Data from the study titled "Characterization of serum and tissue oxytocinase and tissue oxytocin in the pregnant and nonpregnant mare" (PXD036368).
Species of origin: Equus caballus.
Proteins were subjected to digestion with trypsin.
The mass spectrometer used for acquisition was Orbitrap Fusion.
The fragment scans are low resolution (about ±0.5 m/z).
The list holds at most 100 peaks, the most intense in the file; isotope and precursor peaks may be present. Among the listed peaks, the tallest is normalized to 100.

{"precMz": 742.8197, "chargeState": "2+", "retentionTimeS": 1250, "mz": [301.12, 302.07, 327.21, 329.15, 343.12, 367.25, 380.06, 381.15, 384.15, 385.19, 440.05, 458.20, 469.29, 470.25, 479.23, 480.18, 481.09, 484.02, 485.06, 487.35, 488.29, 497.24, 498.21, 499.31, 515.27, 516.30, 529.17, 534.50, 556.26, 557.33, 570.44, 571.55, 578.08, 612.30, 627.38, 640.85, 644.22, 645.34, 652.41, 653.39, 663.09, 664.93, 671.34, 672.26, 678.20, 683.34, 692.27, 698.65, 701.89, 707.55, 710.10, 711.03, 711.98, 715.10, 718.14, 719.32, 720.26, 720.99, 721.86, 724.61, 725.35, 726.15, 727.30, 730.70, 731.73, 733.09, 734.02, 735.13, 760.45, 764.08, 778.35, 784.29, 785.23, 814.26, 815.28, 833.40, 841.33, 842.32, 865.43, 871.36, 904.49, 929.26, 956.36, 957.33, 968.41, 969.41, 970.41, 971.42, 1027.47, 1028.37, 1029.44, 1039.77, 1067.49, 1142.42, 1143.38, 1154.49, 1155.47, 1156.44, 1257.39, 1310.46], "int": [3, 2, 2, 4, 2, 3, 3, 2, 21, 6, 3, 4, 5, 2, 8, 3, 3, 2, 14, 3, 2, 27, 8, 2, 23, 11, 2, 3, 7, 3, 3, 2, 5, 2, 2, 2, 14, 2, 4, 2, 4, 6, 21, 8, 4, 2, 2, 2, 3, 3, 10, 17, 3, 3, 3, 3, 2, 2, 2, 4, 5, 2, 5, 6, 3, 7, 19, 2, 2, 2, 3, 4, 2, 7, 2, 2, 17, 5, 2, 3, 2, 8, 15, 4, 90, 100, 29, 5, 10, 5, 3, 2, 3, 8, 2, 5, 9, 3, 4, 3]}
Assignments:
m/z 556.26: y4
m/z 671.34: y5
m/z 784.29: y6
m/z 841.33: y7
m/z 956.36: y8
m/z 1027.47: y9
m/z 1142.42: y10
m/z 1257.39: y11
m/z 343.12: b4
m/z 458.20: b5
m/z 529.17: b6
m/z 644.22: b7
m/z 814.26: b9
m/z 929.26: b10
m/z 440.05: b5-H2O
m/z 734.02: precursor-H2O++
m/z 557.33: y4 13C
m/z 645.34: b7 13C
m/z 672.26: y5 13C
m/z 785.23: y6 13C
m/z 815.28: b9 13C
m/z 842.32: y7 13C
m/z 957.33: y8 13C
m/z 1028.37: y9 13C
m/z 1143.38: y10 13C
Leading candidate: VGADDADGIDM(ox)AYR
Confidence: 99%
Modified residues: oxidation on M11
Error: -0.1 ppm
Explained intensity: 24%
Cleavages seen: 8 of 13
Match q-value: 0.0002